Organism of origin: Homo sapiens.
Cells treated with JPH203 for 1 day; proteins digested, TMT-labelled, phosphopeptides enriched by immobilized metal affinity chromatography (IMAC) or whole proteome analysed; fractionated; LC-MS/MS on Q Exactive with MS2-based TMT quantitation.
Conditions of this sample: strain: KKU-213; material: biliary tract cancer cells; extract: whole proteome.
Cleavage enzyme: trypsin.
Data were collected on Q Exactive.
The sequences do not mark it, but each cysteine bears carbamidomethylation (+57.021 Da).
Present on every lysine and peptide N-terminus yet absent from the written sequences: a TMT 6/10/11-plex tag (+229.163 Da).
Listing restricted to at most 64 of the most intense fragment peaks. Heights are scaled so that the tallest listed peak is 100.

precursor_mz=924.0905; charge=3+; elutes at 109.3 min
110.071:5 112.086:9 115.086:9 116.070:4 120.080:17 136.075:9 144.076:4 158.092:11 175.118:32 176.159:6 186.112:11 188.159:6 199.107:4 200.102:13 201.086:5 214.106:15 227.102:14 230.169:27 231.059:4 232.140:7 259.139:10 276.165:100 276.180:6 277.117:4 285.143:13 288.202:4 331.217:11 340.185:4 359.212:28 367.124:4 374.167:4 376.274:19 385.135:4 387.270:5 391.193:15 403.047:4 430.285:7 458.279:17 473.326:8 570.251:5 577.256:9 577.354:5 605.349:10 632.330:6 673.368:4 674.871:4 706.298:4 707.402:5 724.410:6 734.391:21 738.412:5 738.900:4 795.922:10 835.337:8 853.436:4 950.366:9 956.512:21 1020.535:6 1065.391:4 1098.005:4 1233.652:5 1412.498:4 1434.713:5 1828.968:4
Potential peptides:
- EVFEFRPELVN[Deamidated]DDDEEADDTR	0.85
Molecular formula: C115[13C]4H177N28[15N]O47 | Calculated mass: 2769.2456 Da | Precursor mass error: +1.5 ppm | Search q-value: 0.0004 | From protein: Zinc finger CCCH domain-containing protein 15 (ZC3H15, Q8WU90) | Protein positions: 293-313 | Taxon: Homo sapiens | Measured neutral mass: 2769.250 Da | Residues whose order the peaks leave open: F5-E8, L9-V10, A17-D18
Ions assigned: y1 175.12; y2 276.17; y3 391.19; y5 577.26; y6 706.30; y7 835.34; y8 950.37; y9 1065.39; b1 359.21; b2 458.28; b3 605.35; b4 734.39; b8 2+ 632.33; b10 2+ 738.41; b11 2+ 795.92; b12 2+ 853.44; y1-NH3 158.09; y2-NH3 259.14; y3-NH3 374.17; b6-NH3 1020.54; a1 331.22; a2 430.29; a3 577.35; internal PE-CO 199.11; internal EA 201.09; internal PE 227.10; internal N[Deamidated]D 231.06; internal FE 277.12; internal PEL 340.19; immonium R-NH3 112.09; immonium F 120.08; intact tag 230.17